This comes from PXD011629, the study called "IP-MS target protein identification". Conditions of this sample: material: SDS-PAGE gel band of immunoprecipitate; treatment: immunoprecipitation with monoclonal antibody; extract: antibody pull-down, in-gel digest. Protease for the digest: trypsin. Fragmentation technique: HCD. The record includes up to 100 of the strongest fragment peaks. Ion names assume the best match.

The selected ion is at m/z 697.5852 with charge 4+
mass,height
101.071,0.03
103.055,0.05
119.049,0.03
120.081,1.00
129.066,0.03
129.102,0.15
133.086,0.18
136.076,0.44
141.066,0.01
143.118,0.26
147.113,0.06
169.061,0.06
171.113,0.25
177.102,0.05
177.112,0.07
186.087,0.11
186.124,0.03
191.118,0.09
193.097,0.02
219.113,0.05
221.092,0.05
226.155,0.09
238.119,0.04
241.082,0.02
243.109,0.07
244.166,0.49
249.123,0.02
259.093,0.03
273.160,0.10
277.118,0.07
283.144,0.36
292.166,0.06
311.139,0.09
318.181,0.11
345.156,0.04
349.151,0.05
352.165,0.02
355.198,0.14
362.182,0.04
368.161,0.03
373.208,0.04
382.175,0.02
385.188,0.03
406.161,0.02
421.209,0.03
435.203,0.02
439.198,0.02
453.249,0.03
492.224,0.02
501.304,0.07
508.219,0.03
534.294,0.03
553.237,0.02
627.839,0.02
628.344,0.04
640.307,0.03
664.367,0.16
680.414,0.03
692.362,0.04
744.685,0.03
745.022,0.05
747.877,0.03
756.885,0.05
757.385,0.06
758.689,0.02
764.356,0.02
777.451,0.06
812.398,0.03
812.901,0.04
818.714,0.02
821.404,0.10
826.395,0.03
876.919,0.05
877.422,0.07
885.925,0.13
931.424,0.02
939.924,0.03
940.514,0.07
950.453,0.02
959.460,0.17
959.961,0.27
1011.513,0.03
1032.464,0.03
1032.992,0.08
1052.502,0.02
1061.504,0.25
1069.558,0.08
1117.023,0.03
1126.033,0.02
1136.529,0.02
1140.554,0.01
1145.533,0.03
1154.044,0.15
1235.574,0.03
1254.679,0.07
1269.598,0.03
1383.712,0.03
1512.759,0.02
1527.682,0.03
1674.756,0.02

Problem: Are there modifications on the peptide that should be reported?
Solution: No, none to report.

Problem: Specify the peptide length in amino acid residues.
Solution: Length: 23 residues.

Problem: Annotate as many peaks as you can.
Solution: 101.07 -> Imm-Q; 120.08 -> Imm-F; 129.10 -> y1-H2O; 136.08 -> Imm-Y; 143.12 -> a2; 147.11 -> y1; 171.11 -> b2; 186.09 -> GQ internal; 186.12 -> GK internal; 191.12 -> AF-CO internal; 193.10 -> YG-CO internal; 219.11 -> AF internal; 221.09 -> YG internal; 226.16 -> y2-H2O; 241.08 -> EE-H2O internal; 243.11 -> GQG internal; 244.17 -> y2; 249.12 -> FE-CO internal; 259.09 -> EE internal; 277.12 -> FE internal; 283.14 -> FY-CO internal; 292.17 -> YK internal; 311.14 -> FY internal; 318.18 -> b3; 349.15 -> YGQ internal; 352.17 -> GFF internal; 355.20 -> y3-H2O; 368.16 -> FYG internal; 373.21 -> y3; 382.18 -> AFY internal; 406.16 -> FEE internal; 421.21 -> KEY internal; 439.20 -> AFYG internal; 501.30 -> y4; 534.29 -> KEYI internal; 627.84 -> y10++; 664.37 -> y5; 692.36 -> y11++; 747.88 -> y12-H2O++; 756.89 -> y12++; 757.39 -> y12++ isotope; 777.45 -> y6; 812.40 -> y13-H2O++; 812.90 -> y13-H2O++ isotope; 821.40 -> y13++; 876.92 -> y14-H2O++; 877.42 -> y14-H2O++ isotope; 885.93 -> y14++; 940.51 -> y7; 950.45 -> y15-H2O++; 959.46 -> y15++; 959.96 -> y15++ isotope; 1032.99 -> y16++; 1052.50 -> y17-H2O++; 1061.50 -> y17++; 1069.56 -> y8; 1117.02 -> y18-NH3++; 1145.53 -> y19-NH3++; 1154.04 -> y19++; 1235.57 -> y20++; 1254.68 -> y10; 1383.71 -> y11; 1512.76 -> y12

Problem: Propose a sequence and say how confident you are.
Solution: VAFYGQGFFEEEEGKEYIYKEPK
P(correct): 0.99